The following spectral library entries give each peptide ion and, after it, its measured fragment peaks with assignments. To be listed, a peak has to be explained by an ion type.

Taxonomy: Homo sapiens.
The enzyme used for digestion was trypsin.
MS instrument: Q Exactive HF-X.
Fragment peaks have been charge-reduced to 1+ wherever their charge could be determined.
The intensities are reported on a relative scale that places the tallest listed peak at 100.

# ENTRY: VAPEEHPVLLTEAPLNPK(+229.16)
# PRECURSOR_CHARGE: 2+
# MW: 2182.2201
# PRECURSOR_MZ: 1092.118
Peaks
mass 110.071, intensity 23, ann immonium H
mass 169.134, intensity 6, ann int. PV-CO
mass 197.129, intensity 11, ann int. PV
mass 199.108, intensity 5, ann int. PE-CO
mass 227.103, intensity 18, ann int. PE
mass 230.171, intensity 21, ann whole tag
mass 235.119, intensity 7, ann int. HP
mass 239.114, intensity 4, ann int. EH-CO
mass 249.099, intensity 4, ann int. EH-H2O
mass 267.109, intensity 13, ann int. EH
mass 298.141, intensity 3, ann int. APE
mass 302.135, intensity 3, ann int. TEA
mass 310.213, intensity 17, ann int. PVL
mass 325.188, intensity 7, ann int. PLN
mass 334.188, intensity 3, ann int. HPV
mass 356.146, intensity 34, ann int. PEE
mass 376.276, intensity 14, ann y1
mass 378.141, intensity 3, ann int. EEH-H2O
mass 396.152, intensity 3, ann int. EEH
mass 397.209, intensity 3, ann b4
mass 415.220, intensity 2, ann int. LTEA
mass 423.297, intensity 5, ann int. PVLL
mass 427.184, intensity 4, ann int. APEE
mass 473.329, intensity 100, ann y2
mass 493.205, intensity 23, ann int. PEEH
mass 498.257, intensity 3, ann a5
mass 526.252, intensity 5, ann b5
mass 570.344, intensity 2, ann y3-NH3
mass 587.373, intensity 18, ann y3
mass 590.258, intensity 3, ann int. PEEHP
mass 635.316, intensity 15, ann a6
mass 653.388, intensity 3, ann int. PVLLTE
mass 663.311, intensity 18, ann b6
mass 689.327, intensity 4, ann int. PEEHPV
mass 760.364, intensity 4, ann b7
mass 797.510, intensity 37, ann y5
mass 831.438, intensity 3, ann a8
mass 859.433, intensity 5, ann b8
mass 868.547, intensity 12, ann y6
mass 997.592, intensity 4, ann y7
mass 1085.601, intensity 3, ann b10
mass 1098.638, intensity 8, ann y8
mass 1211.722, intensity 6, ann y9
mass 1324.805, intensity 3, ann y10
mass 1520.926, intensity 8, ann y12
ID confidence: very high

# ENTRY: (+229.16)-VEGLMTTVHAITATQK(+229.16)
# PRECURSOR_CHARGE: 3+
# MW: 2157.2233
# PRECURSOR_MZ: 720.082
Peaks
mass 101.071, intensity 7, ann immonium Q
mass 102.055, intensity 6, ann immonium E
mass 104.053, intensity 7, ann immonium M
mass 110.072, intensity 100, ann immonium H
mass 181.109, intensity 6, ann int. HA-CO
mass 209.104, intensity 14, ann int. HA
mass 230.171, intensity 75, ann whole tag
mass 301.245, intensity 4, ann a1
mass 329.240, intensity 6, ann b1
mass 376.277, intensity 30, ann y1
mass 458.283, intensity 8, ann b2
mass 472.297, intensity 3, ann y7-H2O^2+
mass 504.336, intensity 9, ann y2
mass 515.304, intensity 5, ann b3
mass 600.397, intensity 3, ann a4
mass 605.384, intensity 14, ann y3
mass 628.389, intensity 22, ann b4
mass 676.422, intensity 11, ann y4
mass 759.428, intensity 13, ann b5
mass 777.470, intensity 21, ann y5
mass 842.467, intensity 10, ann b6-H2O
mass 860.478, intensity 8, ann b6
mass 890.554, intensity 13, ann y6
mass 943.515, intensity 24, ann b7-H2O
mass 961.523, intensity 16, ann b7
mass 961.590, intensity 7, ann y7
mass 1042.584, intensity 12, ann b8-H2O
mass 1060.595, intensity 14, ann b8
mass 1098.651, intensity 4, ann y8
mass 1197.654, intensity 14, ann b9
mass 1268.690, intensity 7, ann b10
ID confidence: very high